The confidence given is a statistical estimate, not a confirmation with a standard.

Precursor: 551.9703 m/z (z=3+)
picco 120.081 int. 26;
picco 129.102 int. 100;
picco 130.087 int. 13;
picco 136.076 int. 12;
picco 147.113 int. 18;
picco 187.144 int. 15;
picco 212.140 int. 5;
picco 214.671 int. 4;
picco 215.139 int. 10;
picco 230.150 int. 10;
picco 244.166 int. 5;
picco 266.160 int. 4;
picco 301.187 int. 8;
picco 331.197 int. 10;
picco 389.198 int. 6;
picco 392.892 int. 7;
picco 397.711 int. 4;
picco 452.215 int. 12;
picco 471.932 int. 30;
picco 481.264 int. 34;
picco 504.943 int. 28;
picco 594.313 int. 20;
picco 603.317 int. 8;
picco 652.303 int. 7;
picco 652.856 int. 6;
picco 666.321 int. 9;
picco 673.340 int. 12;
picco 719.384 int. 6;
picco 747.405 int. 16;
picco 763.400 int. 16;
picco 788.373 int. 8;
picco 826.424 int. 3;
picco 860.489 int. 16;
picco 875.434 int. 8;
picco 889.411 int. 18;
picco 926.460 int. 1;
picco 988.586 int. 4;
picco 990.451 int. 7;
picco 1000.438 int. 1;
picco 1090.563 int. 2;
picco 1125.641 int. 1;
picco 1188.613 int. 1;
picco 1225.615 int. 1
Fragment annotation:
- y1, 147.113
- y2, 244.166
- y3, 301.187
- y7, 747.405
- y8, 860.489
- y9, 988.586
- y10, 1125.641
- y14^2, 763.400
- b6, 666.321
- b7^2, 397.711
- y1-H2O, 129.102
- y1-NH3, 130.087
- b7-NH3^2, 389.198
- imm F, 120.081
Hits: {"KAEEAHKIFEGLGPK": "near certain, 99%"}
Calculated mass: 1652.8886 Da
Matched intensity: 45%
Backbone bonds with an ion: 8 of 14
Protein match: Nuclear receptor corepressor 1 (Ncor1, Q60974)
Precursor neutral mass: 1652.889 Da

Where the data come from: This sample is of Mus musculus origin. Sample conditions: material: nuclear extract; extract: GFP-trap immunoprecipitate. Digested with trypsin. These are HCD spectra acquired on Q Exactive HF-X.